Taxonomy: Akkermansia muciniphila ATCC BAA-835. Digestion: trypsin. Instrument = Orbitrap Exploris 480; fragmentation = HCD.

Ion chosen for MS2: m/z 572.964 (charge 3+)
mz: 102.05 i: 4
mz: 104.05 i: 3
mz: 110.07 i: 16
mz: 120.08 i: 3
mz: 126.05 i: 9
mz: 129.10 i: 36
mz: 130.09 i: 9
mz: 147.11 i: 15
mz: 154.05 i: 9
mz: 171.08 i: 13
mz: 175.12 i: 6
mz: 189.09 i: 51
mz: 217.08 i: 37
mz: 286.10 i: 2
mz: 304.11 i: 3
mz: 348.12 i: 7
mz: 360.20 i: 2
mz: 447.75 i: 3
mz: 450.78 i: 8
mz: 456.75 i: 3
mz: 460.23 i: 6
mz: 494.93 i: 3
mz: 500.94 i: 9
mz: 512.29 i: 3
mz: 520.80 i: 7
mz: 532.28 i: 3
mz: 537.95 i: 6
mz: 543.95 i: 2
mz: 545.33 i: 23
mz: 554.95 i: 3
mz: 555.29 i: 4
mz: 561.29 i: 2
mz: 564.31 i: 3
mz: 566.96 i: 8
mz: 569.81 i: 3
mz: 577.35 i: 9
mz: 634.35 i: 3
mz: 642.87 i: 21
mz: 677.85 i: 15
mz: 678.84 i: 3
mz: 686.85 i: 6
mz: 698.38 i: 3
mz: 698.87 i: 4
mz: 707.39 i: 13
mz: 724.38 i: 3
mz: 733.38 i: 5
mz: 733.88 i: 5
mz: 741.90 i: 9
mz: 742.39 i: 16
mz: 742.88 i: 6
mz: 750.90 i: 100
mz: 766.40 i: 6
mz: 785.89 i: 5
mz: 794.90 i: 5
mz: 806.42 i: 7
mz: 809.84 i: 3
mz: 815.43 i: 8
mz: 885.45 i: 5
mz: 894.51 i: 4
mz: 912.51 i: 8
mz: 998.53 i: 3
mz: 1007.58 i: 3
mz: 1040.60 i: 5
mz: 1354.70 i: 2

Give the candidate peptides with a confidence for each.
SESEMLKYRNFGKK, very high

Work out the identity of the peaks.
147.11	y1
912.51	y7
456.75	y7^2
1040.60	y8
520.80	y8^2
577.35	y9^2
642.87	y10^2
707.39	y11^2
750.90	y12^2
500.94	y12^3
815.43	y13^2
543.95	y13^3
217.08	b2
304.11	b3
785.89	b13^2
129.10	y1-H2O
130.09	y1-NH3
512.29	y8-NH3^2
634.35	y10-NH3^2
698.38	y11-H2O^2
698.87	y11-NH3^2
741.90	y12-H2O^2
742.39	y12-NH3^2
806.42	y13-H2O^2
286.10	b3-H2O
189.09	a2
566.96	precursor-H2O^3
348.12	internal SEM
102.05	immonium E
104.05	immonium M
120.08	immonium F